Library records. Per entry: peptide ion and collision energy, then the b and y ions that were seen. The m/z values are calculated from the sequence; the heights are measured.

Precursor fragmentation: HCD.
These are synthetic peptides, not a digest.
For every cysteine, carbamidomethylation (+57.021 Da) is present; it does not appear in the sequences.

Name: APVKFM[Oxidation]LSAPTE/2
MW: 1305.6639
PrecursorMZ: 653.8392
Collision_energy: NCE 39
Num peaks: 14
148.060 21 y1+
169.097 36 b2+
249.108 80 y2+
268.166 13 b3+
345.686 2 b6++
346.161 100 y3+
396.261 8 b4+
417.198 8 y4+
445.744 2 b8++
543.329 9 b5+
690.364 7 b6+
803.448 4 b7+
890.480 4 b8+
961.518 5 b9+

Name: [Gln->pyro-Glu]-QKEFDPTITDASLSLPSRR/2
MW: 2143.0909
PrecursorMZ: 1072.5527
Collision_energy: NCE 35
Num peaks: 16
175.119 7 y1+
240.134 3 b2+
369.177 3 b3+
493.791 10 y9++
515.305 3 y4+
516.245 2 b4+
631.272 7 b5+
658.370 1 y12++
708.894 1 y13++
757.420 100 y14++
829.373 1 b7+
888.468 1 y16++
986.574 8 y9+
1158.531 2 b10+
1202.649 1 y11+
1513.833 2 y14+

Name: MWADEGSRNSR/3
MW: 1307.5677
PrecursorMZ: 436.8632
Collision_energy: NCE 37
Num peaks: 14
175.119 18 y1+
262.151 7 y2+
266.651 2 y4++
310.167 2 y5++
318.127 4 b2+
338.678 38 y6++
376.194 13 y3+
403.199 100 y7++
460.713 14 y8++
496.231 80 y9++
589.271 44 y10++
676.349 2 y6+
805.391 2 y7+
920.418 1 y8+

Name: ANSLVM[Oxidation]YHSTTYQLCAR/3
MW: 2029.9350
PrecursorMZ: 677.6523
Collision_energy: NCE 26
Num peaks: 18
175.119 3 y1+
186.087 29 b2+
273.119 12 b3+
386.203 3 b4+
406.187 9 y3+
519.271 14 y4+
618.793 9 y10++
647.329 16 y5+
700.325 9 y11++
773.842 38 y12++
810.393 9 y6+
823.377 83 y13++
879.919 27 y14++
911.440 4 y7+
923.435 100 y15++
1012.488 8 y8+
1099.520 16 y9+
1236.579 3 y10+

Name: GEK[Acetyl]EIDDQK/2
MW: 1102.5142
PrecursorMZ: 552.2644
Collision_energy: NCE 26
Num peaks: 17
147.113 11 y1+
187.071 25 b2+
275.171 24 y2+
300.155 16 b5++
357.177 54 b3+
390.198 16 y3+
459.232 100 y7++
486.219 25 b4+
505.225 42 y4+
523.754 6 y8++
599.304 9 b5+
618.309 54 y5+
714.330 3 b6+
747.352 90 y6+
829.357 3 b7+
917.457 56 y7+
957.416 1 b8+